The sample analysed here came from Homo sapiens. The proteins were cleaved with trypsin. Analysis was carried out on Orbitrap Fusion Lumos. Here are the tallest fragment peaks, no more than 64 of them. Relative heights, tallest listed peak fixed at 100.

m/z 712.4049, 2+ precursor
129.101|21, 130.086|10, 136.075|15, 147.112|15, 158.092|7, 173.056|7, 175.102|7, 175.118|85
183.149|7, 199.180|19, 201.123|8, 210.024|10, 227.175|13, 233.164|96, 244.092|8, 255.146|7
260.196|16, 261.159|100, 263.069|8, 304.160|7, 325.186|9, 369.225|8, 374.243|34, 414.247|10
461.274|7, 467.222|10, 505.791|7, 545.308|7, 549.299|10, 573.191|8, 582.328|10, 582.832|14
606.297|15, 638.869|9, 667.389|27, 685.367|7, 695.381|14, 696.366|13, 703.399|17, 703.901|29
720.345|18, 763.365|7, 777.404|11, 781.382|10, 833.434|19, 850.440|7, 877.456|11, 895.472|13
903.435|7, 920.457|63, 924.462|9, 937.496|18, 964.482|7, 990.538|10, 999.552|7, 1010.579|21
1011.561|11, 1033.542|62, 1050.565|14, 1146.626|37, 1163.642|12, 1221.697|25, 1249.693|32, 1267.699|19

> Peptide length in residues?
Its length is 11 residues.

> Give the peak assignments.
261.16 = b2, 233.16 = a2, 175.12 = y1, 920.46 = y7-NH3, 1033.54 = y8-NH3, 1146.63 = y9-NH3, 374.24 = b3, 1249.69 = b10, 703.90 = precursor-H2O++ isotope, 1221.70 = a10, 833.43 = y6-NH3, 199.18 = int(LL-CO), 720.35 = y5-NH3, 703.40 = precursor-H2O++, 606.30 = y4-NH3, 136.08 = Imm-Y, 1050.57 = y8, 582.83 = y9++ isotope, 227.18 = int(LL), 1163.64 = y9, 467.22 = y3, 582.33 = y9++, 638.87 = y10++, 201.12 = int(LS), 304.16 = y2, 158.09 = y1-NH3, 850.44 = y6

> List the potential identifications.
FLLLSINRYER
Conf.: firm
Lower-ranked matches: none in contention

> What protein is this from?
Alpha-1,3/1,6-mannosyltransferase ALG2 (ALG2, Q9H553), residues 226 to 236.

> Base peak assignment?
That's b2 at m/z 261.159, in other words the first 2 residues (FL), charge 1+.

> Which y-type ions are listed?
y1, y2, y3, y6, y8, y9 and y10.

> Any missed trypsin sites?
1 left uncut: after R8.